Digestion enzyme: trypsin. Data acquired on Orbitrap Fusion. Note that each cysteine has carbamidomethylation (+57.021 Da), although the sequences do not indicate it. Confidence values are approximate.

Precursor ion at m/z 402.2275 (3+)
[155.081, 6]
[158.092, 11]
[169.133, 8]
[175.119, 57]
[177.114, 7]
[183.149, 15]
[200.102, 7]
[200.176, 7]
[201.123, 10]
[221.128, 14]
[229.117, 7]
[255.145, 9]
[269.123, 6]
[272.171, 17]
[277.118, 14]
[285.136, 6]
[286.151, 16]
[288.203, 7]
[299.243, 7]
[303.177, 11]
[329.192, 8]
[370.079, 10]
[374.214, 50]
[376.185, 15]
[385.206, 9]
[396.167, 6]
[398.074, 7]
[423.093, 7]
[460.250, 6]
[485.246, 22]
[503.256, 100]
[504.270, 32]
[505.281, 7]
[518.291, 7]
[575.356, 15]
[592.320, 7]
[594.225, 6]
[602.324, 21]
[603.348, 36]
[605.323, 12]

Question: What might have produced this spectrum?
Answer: KVFEVVEAQR - high

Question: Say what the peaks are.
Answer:
y1-NH3: 158.092
y1: 175.119
int. AQ: 200.102
a2: 200.176
int. EV-CO: 201.123
int. EV: 229.117
int. FE: 277.118
y2-NH3: 286.151
y2: 303.177
y3: 374.214
int. VFE: 376.185
y4-H2O: 485.246
y4: 503.256
a5: 575.356
y5: 602.324
b5: 603.348